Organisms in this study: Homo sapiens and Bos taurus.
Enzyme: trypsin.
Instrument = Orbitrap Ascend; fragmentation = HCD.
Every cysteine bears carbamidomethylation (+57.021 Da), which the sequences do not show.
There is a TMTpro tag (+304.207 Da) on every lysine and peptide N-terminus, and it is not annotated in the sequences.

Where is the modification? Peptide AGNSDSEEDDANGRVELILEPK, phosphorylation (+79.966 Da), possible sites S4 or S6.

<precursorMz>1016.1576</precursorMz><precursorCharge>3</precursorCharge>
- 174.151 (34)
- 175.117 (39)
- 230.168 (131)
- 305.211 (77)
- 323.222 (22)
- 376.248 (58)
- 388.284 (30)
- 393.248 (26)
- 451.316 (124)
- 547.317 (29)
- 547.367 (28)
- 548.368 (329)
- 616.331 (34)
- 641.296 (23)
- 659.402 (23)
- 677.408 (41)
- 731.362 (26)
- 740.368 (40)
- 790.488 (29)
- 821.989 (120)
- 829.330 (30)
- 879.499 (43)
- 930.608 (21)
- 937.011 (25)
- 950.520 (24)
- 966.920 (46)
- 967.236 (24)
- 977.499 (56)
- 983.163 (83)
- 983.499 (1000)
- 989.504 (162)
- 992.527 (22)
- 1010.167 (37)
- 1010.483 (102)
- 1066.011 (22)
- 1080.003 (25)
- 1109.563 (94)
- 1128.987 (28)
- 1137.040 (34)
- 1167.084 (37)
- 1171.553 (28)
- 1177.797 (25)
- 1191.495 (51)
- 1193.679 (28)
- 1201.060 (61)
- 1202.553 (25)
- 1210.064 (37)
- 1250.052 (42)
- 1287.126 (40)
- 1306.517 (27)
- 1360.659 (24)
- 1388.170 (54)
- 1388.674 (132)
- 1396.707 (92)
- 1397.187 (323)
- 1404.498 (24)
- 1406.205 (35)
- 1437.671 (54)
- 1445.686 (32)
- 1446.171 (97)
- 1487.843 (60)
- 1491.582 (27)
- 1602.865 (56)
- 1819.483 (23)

The evidence from b5 at 829.330, y17++ at 1109.563 and y18++ at 1167.084 fits S4 and not S6. It is on S4, making the peptide AGNS(+79.97)DSEEDDANGRVELILEPK.

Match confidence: 0.99
Marked peaks: 305.21 whole tag, 376.25 b1, 451.32 y1, 548.37 y2, 616.33 b4-H3PO4, 659.40 y3-H2O, 677.41 y3, 731.36 b5-H3PO4, 790.49 y4, 821.99 y12++, 829.33 b5, 879.50 y13++, 937.01 y14++, 966.92 b16-H3PO4++, 983.50 prec-H3PO4+++, 992.53 y15-H2O++, 1010.48 prec-NH3+++, 1080.00 b18-H3PO4++, 1109.56 y17++, 1128.99 b18++, 1167.08 y18++, 1191.50 b9-H3PO4, 1201.06 b20-H3PO4++, 1250.05 b20++, 1287.13 y21-H3PO4++, 1306.52 b10-H3PO4, 1404.50 b10